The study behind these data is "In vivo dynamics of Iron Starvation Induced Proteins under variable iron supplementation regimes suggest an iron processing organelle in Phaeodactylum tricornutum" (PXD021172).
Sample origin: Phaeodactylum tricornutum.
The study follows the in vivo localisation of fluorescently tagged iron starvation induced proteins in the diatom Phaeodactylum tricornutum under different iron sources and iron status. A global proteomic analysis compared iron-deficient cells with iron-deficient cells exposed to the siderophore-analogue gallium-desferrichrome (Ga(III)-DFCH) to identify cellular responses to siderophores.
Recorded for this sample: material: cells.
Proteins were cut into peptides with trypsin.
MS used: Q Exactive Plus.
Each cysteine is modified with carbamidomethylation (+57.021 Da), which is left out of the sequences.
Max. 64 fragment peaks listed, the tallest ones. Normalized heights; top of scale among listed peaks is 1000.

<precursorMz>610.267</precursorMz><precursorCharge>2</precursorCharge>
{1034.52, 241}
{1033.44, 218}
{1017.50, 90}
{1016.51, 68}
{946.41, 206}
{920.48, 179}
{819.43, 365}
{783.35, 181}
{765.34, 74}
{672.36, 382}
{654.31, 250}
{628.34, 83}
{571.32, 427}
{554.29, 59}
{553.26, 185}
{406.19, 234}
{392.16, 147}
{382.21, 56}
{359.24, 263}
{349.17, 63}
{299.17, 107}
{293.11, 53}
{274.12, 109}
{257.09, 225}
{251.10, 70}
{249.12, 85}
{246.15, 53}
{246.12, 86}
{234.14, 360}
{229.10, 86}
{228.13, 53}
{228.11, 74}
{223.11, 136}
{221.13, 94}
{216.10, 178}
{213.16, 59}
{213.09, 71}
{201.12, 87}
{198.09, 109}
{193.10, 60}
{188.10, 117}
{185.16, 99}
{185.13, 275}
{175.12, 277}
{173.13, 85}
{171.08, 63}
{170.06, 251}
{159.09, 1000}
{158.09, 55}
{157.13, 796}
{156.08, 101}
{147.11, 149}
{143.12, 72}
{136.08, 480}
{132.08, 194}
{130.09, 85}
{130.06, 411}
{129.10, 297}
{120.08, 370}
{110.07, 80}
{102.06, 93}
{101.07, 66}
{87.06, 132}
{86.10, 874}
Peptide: WSYETFGDSK (99%)
PTMs: none; Elemental formula: C56H74N12O19; Monoisotopic mass: 1218.5193 Da; Matched intensity: 36%; Bonds covered: 9 of 9; From protein: biotin carboxylase (PTTT1_LOCUS32699, A0A8J9T785); Location: 61-70; Order not fixed by the main ion series: none
What each peak is:
m/z 102.06: imm E
m/z 120.08: imm F
m/z 129.10: y(1)-H2O
m/z 130.09: y(1)-NH3
m/z 136.08: imm Y
m/z 147.11: y(1)
m/z 159.09: imm W
m/z 234.14: y(2)
m/z 246.12: a(2)
m/z 274.12: b(2)
m/z 349.17: y(3)
m/z 406.19: y(4)
m/z 553.26: y(5)
m/z 654.31: y(6)
m/z 765.34: y(7)-H2O
m/z 783.35: y(7)
m/z 946.41: y(8)
m/z 1033.44: y(9)